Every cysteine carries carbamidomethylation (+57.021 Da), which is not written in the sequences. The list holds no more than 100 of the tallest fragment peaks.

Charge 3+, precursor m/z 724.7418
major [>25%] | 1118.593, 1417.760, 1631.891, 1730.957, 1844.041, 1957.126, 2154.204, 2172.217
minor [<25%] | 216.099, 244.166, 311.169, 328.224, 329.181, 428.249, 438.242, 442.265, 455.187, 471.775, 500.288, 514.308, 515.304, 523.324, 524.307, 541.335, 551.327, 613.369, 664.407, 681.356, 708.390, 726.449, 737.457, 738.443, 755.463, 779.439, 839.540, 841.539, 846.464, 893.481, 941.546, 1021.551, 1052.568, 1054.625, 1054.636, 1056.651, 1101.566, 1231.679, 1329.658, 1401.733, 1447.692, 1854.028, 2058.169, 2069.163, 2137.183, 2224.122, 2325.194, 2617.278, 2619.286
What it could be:
#1 NTILVK[hydroxyisobutyryl]WLPQNDLLGHPK, highly likely, 90%
Mass error: -3.1 ppm | Share of listed intensity explained: 82% | Cleavages seen: 15 of 17 | Precursor neutral mass: 2171.204 Da
Interpreted peaks: b2+ 216.099, y2+ 244.166, b3-H2O+ 311.169, TIL internal 328.224, b3+ 329.181, y4+ 438.242, b4+ 442.265, PQND internal 455.187, VK[hydroxyisobutyryl]W internal 500.288, b5-H2O+ 523.324, b5-NH3+ 524.307, b5+ 541.335, y5+ 551.327, LVK[hydroxyisobutyryl]W internal 613.369, y6+ 664.407, PQNDLL internal 681.356, b6-H2O+ 737.457, b6-NH3+ 738.443, b6+ 755.463, y7+ 779.439, y8+ 893.481, b7+ 941.546, y9+ 1021.551, b8+ 1054.625, y10-NH3+ 1101.566, y10+ 1118.593, y11+ 1231.679, y12+ 1417.760, y13+ 1631.891, y14+ 1730.957, y15+ 1844.041, y16+ 1957.126, y17+ 2058.169, precursor+ 2172.217

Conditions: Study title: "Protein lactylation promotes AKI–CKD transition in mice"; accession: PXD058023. Taxon: Mus musculus. The study asks whether protein lactylation drives the transition from acute kidney injury to chronic kidney disease in mice. Severe and moderate ischemic AKI models (35 or 25 min bilateral renal ischemia) were compared, and the lactylome of kidney tissue was profiled over time after injury. Conditions of this sample: material: kidney. Digestion: trypsin. The measurements were made on timsTOF Pro. Processing: isotope clusters collapsed and converted to charge 1; other peaks left as measured.